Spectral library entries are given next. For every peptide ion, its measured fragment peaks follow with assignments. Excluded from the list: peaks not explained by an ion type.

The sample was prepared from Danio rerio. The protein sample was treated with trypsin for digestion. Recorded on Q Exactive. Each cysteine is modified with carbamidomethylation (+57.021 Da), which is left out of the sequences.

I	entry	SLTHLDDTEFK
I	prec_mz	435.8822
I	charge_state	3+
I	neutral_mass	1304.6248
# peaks
173.128(100) (a2)
239.113(34) (internal TH)
294.180(28) (y2)
867.406(23) (y7)
120.081(22) (F immonium)
147.112(20) (y1)
129.102(18) (y1-H2O)
110.071(18) (H immonium)
754.325(13) (y6)
502.735(12) (y8 2+)
130.086(12) (y1-NH3)
352.197(10) (internal LTH)
553.259(9) (y9 2+)
524.268(8) (y4)
201.123(8) (b2)
639.293(5) (y5)
405.210(5) (y3-H2O)
251.150(5) (internal HL)
211.119(4) (internal TH-CO)
102.055(4) (E immonium)
467.225(4) (internal THLD)
276.170(4) (y2-H2O)
221.103(4) (internal TH-H2O)
231.096(3) (internal TE)
223.155(3) (internal HL-CO)
481.204(3) (internal HLDD)
334.187(3) (internal LTH-H2O)
423.224(3) (y3)
461.150(2) (internal DDTE)
213.086(2) (internal TE-H2O)
366.175(2) (internal HLD)
849.395(2) (y7-H2O)
439.231(2) (b4)
544.257(2) (y9-H2O 2+)
332.108(1) (internal DDT)
344.146(1) (internal LDD)
493.729(1) (y8-H2O 2+)
314.098(1) (internal DDT-H2O)
Estimated confidence: 0.99

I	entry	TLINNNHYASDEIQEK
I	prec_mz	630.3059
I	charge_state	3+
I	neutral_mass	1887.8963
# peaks
187.144(100) (a2)
215.138(26) (b2)
837.887(15) (y14 2+)
147.112(14) (y1)
919.435(14) (y8)
781.343(13) (y13 2+)
1082.496(12) (y9)
387.186(9) (y3-NH3)
258.144(9) (y2-H2O)
130.086(8) (y1-NH3)
848.398(8) (y7)
404.212(7) (y3)
276.155(7) (y2)
829.370(7) (y14-NH3 2+)
772.834(7) (y13-NH3 2+)
646.339(6) (y5)
386.204(5) (y3-H2O)
136.075(5) (Y immonium)
517.298(5) (y4)
724.324(5) (y12 2+)
242.149(5) (internal IQ)
228.134(4) (internal IN)
610.283(4) (y10 2+)
1219.555(4) (y10)
761.370(3) (y6)
258.108(3) (internal QE)
480.197(3) (internal NNNH)
229.092(3) (internal NN)
Estimated confidence: 0.99

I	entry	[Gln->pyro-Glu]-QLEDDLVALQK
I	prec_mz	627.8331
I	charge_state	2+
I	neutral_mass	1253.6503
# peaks
459.291(100) (y4)
197.128(77) (a2)
584.218(60) (b5)
102.055(58) (E immonium)
558.360(52) (y5)
258.145(46) (y2-NH3)
147.113(44) (y1)
225.123(43) (b2)
342.093(37) (internal EDD-H2O)
275.171(34) (y2)
129.102(33) (y1-H2O)
354.165(32) (b3)
360.103(30) (internal EDD)
388.254(29) (y3)
130.086(26) (y1-NH3)
257.160(23) (y2-H2O)
671.446(22) (y6)
901.496(21) (y8)
786.470(19) (y7)
101.071(19) (Q immonium)
566.209(17) (b5-H2O)
242.149(16) (internal LQ)
469.190(16) (b4)
245.076(14) (internal ED)
185.128(14) (internal AL)
227.066(13) (internal ED-H2O)
157.133(13) (internal AL-CO)
697.299(13) (b6)
313.186(12) (internal ALQ)
284.195(12) (internal LVA)
344.143(9) (internal DDL)
201.123(9) (internal DL-CO)
229.117(7) (internal DL)
88.040(7) (D immonium)
171.112(7) (internal VA)
399.223(7) (internal DLVA)
326.171(7) (a3)
867.411(6) (b8)
215.139(6) (internal LE-CO)
143.118(5) (internal VA-CO)
328.187(5) (internal DLV)
243.133(5) (internal LE)
Estimated confidence: 0.99

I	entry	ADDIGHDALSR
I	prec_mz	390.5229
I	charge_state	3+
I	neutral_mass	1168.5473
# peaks
86.097(100) (L/I immonium)
561.298(59) (y5)
755.377(46) (y7)
378.192(44) (y7 2+)
349.680(42) (y6 2+)
446.271(36) (y4)
110.071(35) (H immonium)
201.123(32) (internal LS)
159.076(27) (a2)
175.118(24) (y1)
187.071(21) (b2)
195.087(20) (internal GH)
698.357(14) (y6)
434.734(13) (y8 2+)
167.092(12) (internal GH-CO)
375.233(9) (y3)
492.248(8) (y9 2+)
549.763(8) (y10 2+)
262.151(7) (y2)
231.060(7) (internal DD)
245.124(7) (y2-NH3)
158.092(6) (y1-NH3)
173.128(6) (internal LS-CO)
302.098(6) (b3)
88.040(6) (D immonium)
310.114(5) (internal GHD)
290.160(5) (y8 3+)
253.092(5) (internal HD)
540.759(4) (y10-H2O 2+)
369.183(4) (y7-H2O 2+)
183.113(4) (internal LS-H2O)
229.118(3) (internal DI)
112.087(3) (R-NH3 immonium)
308.173(3) (internal IGH)
Estimated confidence: 0.99